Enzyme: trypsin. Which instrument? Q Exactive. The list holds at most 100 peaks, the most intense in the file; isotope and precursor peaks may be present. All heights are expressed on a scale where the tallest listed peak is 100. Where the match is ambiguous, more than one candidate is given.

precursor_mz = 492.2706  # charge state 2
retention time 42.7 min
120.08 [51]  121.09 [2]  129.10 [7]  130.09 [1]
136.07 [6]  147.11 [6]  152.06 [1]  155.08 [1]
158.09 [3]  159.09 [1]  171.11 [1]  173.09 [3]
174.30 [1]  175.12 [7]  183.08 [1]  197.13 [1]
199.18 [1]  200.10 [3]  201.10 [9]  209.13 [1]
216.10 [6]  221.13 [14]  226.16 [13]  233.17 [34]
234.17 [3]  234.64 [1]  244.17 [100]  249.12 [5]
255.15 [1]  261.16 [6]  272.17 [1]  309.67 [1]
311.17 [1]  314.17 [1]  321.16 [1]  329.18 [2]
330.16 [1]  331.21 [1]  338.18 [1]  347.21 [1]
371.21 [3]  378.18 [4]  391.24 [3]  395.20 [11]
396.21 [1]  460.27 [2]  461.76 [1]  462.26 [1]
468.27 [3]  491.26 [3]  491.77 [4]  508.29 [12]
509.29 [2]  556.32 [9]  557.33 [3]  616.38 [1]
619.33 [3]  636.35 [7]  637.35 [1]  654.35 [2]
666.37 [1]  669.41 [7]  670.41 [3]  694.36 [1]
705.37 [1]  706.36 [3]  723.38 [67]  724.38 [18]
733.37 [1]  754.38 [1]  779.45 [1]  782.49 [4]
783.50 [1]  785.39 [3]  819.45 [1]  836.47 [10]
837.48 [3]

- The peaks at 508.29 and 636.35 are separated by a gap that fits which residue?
  The interval measures 128.06 and matches glutamine (Q), residue mass 128.06.

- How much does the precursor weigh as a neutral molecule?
  Multiplying (m/z − 1.00728) by 2 gives a neutral mass of 982.527 Da.

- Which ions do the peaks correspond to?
  y1 (175.12), y2 (338.18), y3 (395.20), y4 (508.29), y5 (636.35), y6 (723.38), y7 (836.47), b2 (261.16), y1-NH3 (158.09), y2-NH3 (321.16), y3-NH3 (378.18), y6-H2O (705.37), y7-NH3 (819.45), a2 (233.17), internal IG (171.11), internal SQ (216.10), internal LSQ-H2O (311.17), internal LSQ (329.18), F immonium (120.08), Y immonium (136.07), F immonium iso1 (121.09), a2 iso1 (234.17), y3 iso1 (396.21), y4 iso1 (509.29), y5 iso1 (637.35), y6 iso1 (724.38), y7 iso1 (837.48)

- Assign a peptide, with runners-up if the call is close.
  #1 FLSQIGYR | 99%

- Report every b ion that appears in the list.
  b2.

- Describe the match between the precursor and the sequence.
  The m/z calculates to 492.2691, so the error is +3.1 ppm.